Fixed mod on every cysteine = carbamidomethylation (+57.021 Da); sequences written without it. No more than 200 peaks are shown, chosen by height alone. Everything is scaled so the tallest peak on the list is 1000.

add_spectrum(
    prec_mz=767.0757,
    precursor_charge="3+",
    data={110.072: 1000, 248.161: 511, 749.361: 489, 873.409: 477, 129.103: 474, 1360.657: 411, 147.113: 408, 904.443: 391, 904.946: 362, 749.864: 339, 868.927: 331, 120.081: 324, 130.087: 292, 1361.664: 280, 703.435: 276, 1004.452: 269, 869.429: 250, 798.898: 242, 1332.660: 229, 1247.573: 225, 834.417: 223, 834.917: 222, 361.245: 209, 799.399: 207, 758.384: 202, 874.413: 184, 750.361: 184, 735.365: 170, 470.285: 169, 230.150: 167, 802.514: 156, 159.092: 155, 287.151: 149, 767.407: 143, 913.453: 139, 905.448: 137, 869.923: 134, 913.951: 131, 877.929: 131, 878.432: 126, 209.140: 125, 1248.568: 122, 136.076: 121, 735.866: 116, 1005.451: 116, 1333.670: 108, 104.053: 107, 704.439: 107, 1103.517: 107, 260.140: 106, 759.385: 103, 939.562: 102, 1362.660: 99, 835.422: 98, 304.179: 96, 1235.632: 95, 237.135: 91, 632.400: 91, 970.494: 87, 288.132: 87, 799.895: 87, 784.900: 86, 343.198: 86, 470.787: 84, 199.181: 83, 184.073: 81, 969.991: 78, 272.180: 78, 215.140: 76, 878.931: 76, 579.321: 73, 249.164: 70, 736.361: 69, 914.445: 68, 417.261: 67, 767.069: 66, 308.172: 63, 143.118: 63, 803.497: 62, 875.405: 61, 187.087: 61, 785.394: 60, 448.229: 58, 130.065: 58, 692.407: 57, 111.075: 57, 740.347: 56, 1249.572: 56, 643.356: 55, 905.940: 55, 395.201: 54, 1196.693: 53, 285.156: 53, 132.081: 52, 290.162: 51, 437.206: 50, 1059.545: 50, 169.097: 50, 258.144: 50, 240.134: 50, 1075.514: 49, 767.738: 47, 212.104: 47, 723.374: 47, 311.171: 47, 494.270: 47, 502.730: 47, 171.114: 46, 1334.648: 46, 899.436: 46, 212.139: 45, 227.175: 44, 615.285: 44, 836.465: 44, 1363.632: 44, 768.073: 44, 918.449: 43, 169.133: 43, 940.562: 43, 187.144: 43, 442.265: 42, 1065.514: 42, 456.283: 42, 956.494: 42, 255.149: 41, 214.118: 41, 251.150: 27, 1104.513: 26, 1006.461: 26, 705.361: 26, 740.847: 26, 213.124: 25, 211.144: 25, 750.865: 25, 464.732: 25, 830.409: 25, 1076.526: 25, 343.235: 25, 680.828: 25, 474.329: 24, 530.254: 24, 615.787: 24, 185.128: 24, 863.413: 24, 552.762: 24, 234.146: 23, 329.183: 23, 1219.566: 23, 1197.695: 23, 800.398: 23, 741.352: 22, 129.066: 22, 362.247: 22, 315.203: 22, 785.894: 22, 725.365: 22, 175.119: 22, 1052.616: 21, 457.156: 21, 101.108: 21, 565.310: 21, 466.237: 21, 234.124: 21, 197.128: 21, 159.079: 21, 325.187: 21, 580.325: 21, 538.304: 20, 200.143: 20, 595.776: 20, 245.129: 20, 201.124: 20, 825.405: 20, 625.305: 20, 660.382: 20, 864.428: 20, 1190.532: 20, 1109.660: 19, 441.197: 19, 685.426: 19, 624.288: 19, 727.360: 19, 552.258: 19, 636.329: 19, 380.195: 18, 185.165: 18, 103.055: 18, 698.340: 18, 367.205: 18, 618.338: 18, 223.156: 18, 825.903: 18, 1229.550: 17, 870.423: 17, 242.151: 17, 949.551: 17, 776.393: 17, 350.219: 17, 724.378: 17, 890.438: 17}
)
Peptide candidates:
1. FRLPEDDMVSGLHVASAILTK: firm
PTMs: none; Calculated mass: 2298.2042 Da; Mass error: +0.5 ppm; Cleavages seen: 18 of 20; From protein: NADH-cytochrome b5 reductase 2 (mcr-1, Q7SFY2); Measured neutral mass: 2298.205 Da
Fragment matches:
147.113: y1
248.161: y2
361.245: y3
474.329: y4
632.400: y6
703.435: y7
939.562: y9
470.285: y9++
1109.660: y11
1196.693: y12
304.179: b2
417.261: b3
643.356: b5
758.384: b6
873.409: b7
437.206: b7++
1004.452: b8
502.730: b8++
1103.517: b9
552.258: b9++
595.776: b10++
1247.573: b11
624.288: b11++
1360.657: b12
680.828: b12++
749.361: b13++
798.898: b14++
834.417: b15++
877.929: b16++
913.453: b17++
969.991: b18++
129.103: y1-H2O
130.087: y1-NH3
230.150: y2-H2O
343.235: y3-H2O
685.426: y7-H2O
287.151: b2-NH3
615.285: b11-H2O++
825.405: b15-H2O++
868.927: b16-H2O++
904.443: b17-H2O++
1332.660: a12
143.118: internal GL-CO
171.114: internal GL
185.128: internal AI
187.144: internal LT-CO
197.128: internal LT-H2O
199.181: internal IL-CO
209.140: internal HV-CO
211.144: internal LP
215.140: internal LT
223.156: internal LH-CO
227.175: internal IL
237.135: internal HV
240.134: internal SGL-H2O
251.150: internal LH
258.144: internal SGL
308.172: internal GLH
329.183: internal VASA
343.198: internal ASAI
350.219: internal LHV
395.201: internal SGLH
457.156: internal PEDD
101.108: immonium K
104.053: immonium M
110.072: immonium H
120.081: immonium F
111.075: immonium H 13C
249.164: y2 13C
362.247: y3 13C
470.787: y9++ 13C
552.762: b9++ 13C
615.787: b11-H2O++ 13C
704.439: y7 13C
749.864: b13++ 13C
750.361: b13++ 13C2
750.865: b13++ 13C3
759.385: b6 13C
799.399: b14++ 13C
799.895: b14++ 13C2
800.398: b14++ 13C3
825.903: b15-H2O++ 13C
834.917: b15++ 13C
835.422: b15++ 13C2
869.429: b16-H2O++ 13C
869.923: b16-H2O++ 13C2
870.423: b16-H2O++ 13C3
874.413: b7 13C
878.432: b16++ 13C
878.931: b16++ 13C2
904.946: b17-H2O++ 13C
905.448: b17-H2O++ 13C2
913.951: b17++ 13C
914.445: b17++ 13C2
940.562: y9 13C
970.494: b18++ 13C
1005.451: b8 13C
1006.461: b8 13C2
1104.513: b9 13C
1197.695: y12 13C
1248.568: b11 13C
1249.572: b11 13C2
1333.670: a12 13C
1361.664: b12 13C
1362.660: b12 13C2

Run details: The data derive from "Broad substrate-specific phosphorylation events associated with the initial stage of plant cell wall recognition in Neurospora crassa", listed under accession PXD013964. Sampled organism(s): Neurospora crassa. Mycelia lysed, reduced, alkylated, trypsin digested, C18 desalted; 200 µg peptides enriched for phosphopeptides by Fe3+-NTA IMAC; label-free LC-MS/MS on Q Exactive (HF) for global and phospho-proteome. Sample details: strain: FGSC 2489; genotype: wild type; medium: Vogel's salts, pre-grown on 2% sucrose; treatment: D-galacturonic acid + L-rhamnose; dose: 1 mM each; time: 2 minute. The protease here was trypsin.